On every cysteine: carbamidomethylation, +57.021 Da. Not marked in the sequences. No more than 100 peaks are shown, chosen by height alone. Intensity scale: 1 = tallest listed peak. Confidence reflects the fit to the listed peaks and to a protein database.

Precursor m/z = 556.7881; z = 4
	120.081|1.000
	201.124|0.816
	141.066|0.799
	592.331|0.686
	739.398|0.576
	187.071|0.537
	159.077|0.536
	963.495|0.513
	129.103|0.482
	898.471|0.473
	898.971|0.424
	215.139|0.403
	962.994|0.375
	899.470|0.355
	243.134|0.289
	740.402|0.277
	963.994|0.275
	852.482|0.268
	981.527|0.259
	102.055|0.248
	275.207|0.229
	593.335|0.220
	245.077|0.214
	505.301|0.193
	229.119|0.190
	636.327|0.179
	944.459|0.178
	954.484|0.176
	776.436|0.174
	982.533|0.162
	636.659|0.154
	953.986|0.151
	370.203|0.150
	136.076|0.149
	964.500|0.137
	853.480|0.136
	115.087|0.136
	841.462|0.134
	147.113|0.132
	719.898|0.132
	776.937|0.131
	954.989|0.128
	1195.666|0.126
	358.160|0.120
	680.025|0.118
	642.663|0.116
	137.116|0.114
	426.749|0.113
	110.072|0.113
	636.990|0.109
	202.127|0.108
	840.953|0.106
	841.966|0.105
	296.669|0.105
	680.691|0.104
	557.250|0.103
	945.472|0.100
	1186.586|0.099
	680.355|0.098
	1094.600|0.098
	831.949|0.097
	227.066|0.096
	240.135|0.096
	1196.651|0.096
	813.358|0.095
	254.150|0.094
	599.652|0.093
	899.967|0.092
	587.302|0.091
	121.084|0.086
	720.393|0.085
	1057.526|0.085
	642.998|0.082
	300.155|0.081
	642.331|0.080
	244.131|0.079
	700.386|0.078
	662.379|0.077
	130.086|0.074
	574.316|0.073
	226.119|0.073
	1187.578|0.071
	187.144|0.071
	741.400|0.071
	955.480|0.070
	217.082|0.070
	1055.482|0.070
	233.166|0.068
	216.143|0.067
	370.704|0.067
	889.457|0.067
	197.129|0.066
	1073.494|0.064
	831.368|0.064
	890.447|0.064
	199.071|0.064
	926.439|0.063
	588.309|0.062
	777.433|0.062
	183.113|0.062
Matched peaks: y1 = 147.113; y2 = 275.207; y4 = 505.301; y5 = 592.331; y5++ = 296.669; y6 = 739.398; y6++ = 370.203; y7 = 852.482; y7++ = 426.749; y8 = 981.527; y9 = 1094.600; y10 = 1195.666; y11++ = 662.379; y12++ = 719.898; y13++ = 776.436; y14++ = 840.953; y15++ = 898.471; y16++ = 962.994; y16+++ = 642.331; y17+++ = 680.025; b2 = 187.071; b3 = 300.155; y1-H2O = 129.103; y1-NH3 = 130.086; y5-H2O = 574.316; y14-H2O++ = 831.949; y15-H2O++ = 889.457; y16-H2O++ = 953.986; a2 = 159.077; TI-CO internal = 187.144; TI-H2O internal = 197.129; DI-CO internal = 201.124; TI internal = 215.139; ED-CO internal = 217.082; ED-H2O internal = 227.066; DI internal = 229.119; IE internal = 243.134; DK internal = 244.131; ED internal = 245.077; DIE internal = 358.160; imm E = 102.055; imm F = 120.081; imm F iso1 = 121.084; DI-CO internal iso1 = 202.127; TI internal iso1 = 216.143; y6++ iso1 = 370.704; y5 iso1 = 593.335; y16+++ iso1 = 642.663; y16+++ iso2 = 642.998; y17+++ iso1 = 680.355; y17+++ iso2 = 680.691; y12++ iso1 = 720.393; y6 iso1 = 740.402; y6 iso2 = 741.400; y13++ iso1 = 776.937; y13++ iso2 = 777.433; y7 iso1 = 853.480; y15++ iso1 = 898.971; y15++ iso2 = 899.470; y15++ iso3 = 899.967; y16-H2O++ iso1 = 954.484; y16-H2O++ iso2 = 954.989; y16++ iso1 = 963.495; y16++ iso2 = 963.994; y16++ iso3 = 964.500; y8 iso1 = 982.533
Sequence: ADIEDELDKTIELFSTEKK
Est. probability: 99%
Molecular formula: C97H158N22O37; Explained intensity: 78%; Bond coverage: 16 of 18; Protein: Ankyrin repeat domain-containing protein 11 (ANKRD11, Q6UB99); Precursor neutral mass: 2223.123 Da

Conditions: This sample is of Homo sapiens origin. Recorded for this sample: extract: whole proteome; method: triplex SILAC (light/medium/heavy), basic reversed-phase fractionation, Q Exactive; silac mix: light DMSO, medium lenalidomide 1 uM, heavy lenalidomide 10 uM; fraction: 04. Digestion of the proteins employed trypsin. Peptides were fragmented with HCD.